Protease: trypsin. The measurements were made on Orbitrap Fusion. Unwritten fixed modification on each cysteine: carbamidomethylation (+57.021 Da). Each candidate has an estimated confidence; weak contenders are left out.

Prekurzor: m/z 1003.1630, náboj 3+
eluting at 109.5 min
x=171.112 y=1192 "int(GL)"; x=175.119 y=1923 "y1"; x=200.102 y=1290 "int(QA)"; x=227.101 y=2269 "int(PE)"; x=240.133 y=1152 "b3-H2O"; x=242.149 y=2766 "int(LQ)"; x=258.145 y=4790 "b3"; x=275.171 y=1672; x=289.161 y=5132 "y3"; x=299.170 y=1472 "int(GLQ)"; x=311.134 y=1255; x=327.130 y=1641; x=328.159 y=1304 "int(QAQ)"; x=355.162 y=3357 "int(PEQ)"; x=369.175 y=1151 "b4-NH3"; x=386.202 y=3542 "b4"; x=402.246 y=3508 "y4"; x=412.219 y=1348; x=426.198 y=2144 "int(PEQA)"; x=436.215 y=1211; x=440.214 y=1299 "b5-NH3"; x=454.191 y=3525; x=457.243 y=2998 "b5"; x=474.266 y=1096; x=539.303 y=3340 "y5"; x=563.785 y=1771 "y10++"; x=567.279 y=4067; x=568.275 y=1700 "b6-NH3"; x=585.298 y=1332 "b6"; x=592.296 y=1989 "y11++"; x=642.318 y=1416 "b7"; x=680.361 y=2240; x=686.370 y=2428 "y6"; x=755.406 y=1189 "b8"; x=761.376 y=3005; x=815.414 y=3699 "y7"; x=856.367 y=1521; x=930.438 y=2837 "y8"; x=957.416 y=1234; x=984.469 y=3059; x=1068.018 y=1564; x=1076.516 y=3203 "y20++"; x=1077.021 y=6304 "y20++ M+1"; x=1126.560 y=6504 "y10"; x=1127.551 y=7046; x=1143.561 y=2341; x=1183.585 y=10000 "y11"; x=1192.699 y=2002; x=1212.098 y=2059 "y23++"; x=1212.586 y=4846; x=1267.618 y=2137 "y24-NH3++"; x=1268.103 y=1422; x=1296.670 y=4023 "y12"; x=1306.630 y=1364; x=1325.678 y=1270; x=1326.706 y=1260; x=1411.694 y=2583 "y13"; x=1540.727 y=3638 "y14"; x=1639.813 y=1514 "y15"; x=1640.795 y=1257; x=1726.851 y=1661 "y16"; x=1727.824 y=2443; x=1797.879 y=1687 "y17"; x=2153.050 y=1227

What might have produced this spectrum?
1. SGLQAQGITPEQASVEDLGPVDEFHIGGR	confident

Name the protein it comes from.
Methyltransferase type 11 domain-containing protein (SPO2245, Q5LR84, Ruegeria pomeroyi), residues 153 to 181.

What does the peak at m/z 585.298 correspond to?
m/z 585.298 is labelled b6, which refers to the first 6 residues (SGLQAQ), charge 1+.

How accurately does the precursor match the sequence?
Taking 1003.1634 as the calculated m/z, the error equals -0.4 ppm.

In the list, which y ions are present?
y1, y3, y4, y5, y6, y7, y8, y10, y11, y12, y13, y14, y15, y16, y17, y20 and y23.